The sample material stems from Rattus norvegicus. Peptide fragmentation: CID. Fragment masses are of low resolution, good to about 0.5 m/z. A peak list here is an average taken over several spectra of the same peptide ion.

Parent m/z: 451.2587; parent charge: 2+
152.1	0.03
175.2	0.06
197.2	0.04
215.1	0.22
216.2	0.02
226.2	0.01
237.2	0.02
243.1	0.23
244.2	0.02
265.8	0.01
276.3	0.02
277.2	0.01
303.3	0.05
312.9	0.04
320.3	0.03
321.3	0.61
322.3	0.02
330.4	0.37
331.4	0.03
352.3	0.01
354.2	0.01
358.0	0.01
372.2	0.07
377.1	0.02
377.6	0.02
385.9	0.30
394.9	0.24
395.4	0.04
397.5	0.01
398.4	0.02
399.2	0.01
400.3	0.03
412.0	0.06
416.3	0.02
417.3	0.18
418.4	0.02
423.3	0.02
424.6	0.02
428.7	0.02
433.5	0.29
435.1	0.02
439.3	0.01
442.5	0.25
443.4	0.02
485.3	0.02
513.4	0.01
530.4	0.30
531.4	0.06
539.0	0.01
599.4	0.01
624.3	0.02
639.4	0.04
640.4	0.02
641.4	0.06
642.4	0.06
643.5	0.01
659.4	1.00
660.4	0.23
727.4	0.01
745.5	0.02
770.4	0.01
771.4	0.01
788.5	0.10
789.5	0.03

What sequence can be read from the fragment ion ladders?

The precursor, m/z 451.2587 with charge state 2+, has neutral mass 900.503 Da.

Reading the y ions from the C-terminus, with water plus a proton (19.018) as the start:
y1 175.2: +156.2 = R
y2 303.3: +128.1 = K/Q
y3 417.3: +114.0 = N
y4 530.4: +113.1 = L/I
y5 659.4: +129.0 = E
y6 788.5: +129.1 = E
Intact peptide (MH+) less the final y ion: 113.0 = L/I

b series, N-terminal end first, starting from the mass of a proton (1.007):
b2 243.1: +242.1 = possibly E + L/I, or K/Q + N (order not shown)
b3 372.2: +129.1 = E

The peptide that matches is LEELNKR, with a calculated mass of 900.503 Da. The masses do not tell L from I or K from Q, so that choice is not read from the ladders.

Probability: 0.99
Annotation:
- 175.2: y1
- 215.1: a2
- 243.1: b2
- 303.3: y2
- 321.3: y5-H2O++
- 330.4: y5++
- 372.2: b3
- 385.9: y6-H2O++
- 394.9: y6++
- 400.3: y3-NH3
- 417.3: y3
- 418.4: y3 13C
- 442.5: parent-H2O++
- 530.4: y4
- 531.4: y4 13C
- 641.4: y5-H2O
- 659.4: y5
- 660.4: y5 13C
- 788.5: y6
- 789.5: y6 13C